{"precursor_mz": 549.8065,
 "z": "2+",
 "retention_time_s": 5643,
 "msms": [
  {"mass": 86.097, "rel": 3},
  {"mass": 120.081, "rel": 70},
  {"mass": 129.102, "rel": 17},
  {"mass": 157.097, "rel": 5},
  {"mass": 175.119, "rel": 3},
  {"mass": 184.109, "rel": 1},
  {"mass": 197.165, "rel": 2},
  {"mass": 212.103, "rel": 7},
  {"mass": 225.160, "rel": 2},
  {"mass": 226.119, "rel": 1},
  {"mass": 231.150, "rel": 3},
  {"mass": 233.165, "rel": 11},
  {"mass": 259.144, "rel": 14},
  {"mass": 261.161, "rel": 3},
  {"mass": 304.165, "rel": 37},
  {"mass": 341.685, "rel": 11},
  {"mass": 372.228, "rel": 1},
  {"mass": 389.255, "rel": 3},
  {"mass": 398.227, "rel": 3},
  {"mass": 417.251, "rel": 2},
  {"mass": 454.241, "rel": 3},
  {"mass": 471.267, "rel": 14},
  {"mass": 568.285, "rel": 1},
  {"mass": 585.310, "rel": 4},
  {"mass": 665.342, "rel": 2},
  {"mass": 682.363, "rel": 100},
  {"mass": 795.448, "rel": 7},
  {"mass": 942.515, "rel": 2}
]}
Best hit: GVFLPNPQAR
Estimated probability: 99%
Elemental formula: C50H79N15O13 | Calculated monoisotopic mass: 1097.5982 Da | Precursor error: +0.2 ppm | Share of listed intensity explained: 94% | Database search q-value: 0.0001 | Neutral mass: 1097.598 Da | Order not shown by the fragments: G1-V2, P7-A9
Fragment matches: imm(L/I) = 86.10, imm(F) = 120.08, a2 = 129.10, b2 = 157.10, y1 = 175.12, PN-CO internal = 184.11, PN internal = 212.10, PQ internal = 226.12, FL-CO internal = 233.17, FL internal = 261.16, b3 = 304.17, y6^2 = 341.69, a4 = 389.26, y7^2 = 398.23, b4 = 417.25, y4-NH3 = 454.24, y4 = 471.27, y5-NH3 = 568.29, y5 = 585.31, y6-NH3 = 665.34, y6 = 682.36, y7 = 795.45, y8 = 942.52

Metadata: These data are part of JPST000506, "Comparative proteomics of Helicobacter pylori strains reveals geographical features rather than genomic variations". The protease used was trypsin.